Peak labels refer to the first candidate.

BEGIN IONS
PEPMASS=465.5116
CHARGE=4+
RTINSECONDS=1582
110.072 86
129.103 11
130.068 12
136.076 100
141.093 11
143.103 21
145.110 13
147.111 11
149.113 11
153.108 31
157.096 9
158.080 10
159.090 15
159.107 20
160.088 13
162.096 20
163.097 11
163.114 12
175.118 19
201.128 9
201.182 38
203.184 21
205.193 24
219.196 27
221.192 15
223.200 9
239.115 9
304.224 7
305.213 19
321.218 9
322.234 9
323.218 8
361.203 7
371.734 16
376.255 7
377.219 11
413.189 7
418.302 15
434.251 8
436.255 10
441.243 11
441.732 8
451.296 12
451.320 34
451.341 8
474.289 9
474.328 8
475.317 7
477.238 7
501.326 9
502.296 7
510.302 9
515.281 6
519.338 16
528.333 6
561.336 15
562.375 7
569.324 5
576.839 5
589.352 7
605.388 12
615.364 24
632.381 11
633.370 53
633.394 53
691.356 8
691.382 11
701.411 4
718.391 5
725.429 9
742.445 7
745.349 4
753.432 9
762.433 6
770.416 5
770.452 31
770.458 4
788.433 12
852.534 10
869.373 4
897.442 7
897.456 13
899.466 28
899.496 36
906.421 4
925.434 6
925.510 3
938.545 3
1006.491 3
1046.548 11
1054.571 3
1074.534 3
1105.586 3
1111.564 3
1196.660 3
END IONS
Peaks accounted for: [(110.072, "immonium H"), (136.076, "immonium Y"), (305.213, "whole tag"), (377.219, "b4-NH3^2"), (418.302, "b1"), (441.243, "b5-H2O^2"), (441.732, "b5-NH3^2"), (451.320, "y1"), (501.326, "b2-H2O"), (515.281, "b6-NH3^2"), (519.338, "b2"), (605.388, "a3"), (633.394, "b3"), (725.429, "y3-NH3"), (742.445, "y3"), (753.432, "b4-NH3"), (770.452, "b4"), (899.496, "b5"), (1046.548, "b6")]
Suggested sequence: [iTRAQ8plex]-LTNHEFAYQK[iTRAQ8plex]
Chance of being right: 99%
Calculated monoisotopic mass: 1858.0199 Da | Precursor mass error: -1.4 ppm | Bonds covered: 8 of 9 | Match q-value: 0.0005 | Species: Felis catus | Order taken from the database: Y8-Q9

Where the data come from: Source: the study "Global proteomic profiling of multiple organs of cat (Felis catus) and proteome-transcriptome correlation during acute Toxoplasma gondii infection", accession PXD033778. Organism of origin: Felis catus. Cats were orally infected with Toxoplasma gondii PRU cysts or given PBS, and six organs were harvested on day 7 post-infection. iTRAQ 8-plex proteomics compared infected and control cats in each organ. Sample details: time: 7 days post-infection. Cleaved with trypsin. For these measurements the instrument was TripleTOF 5600.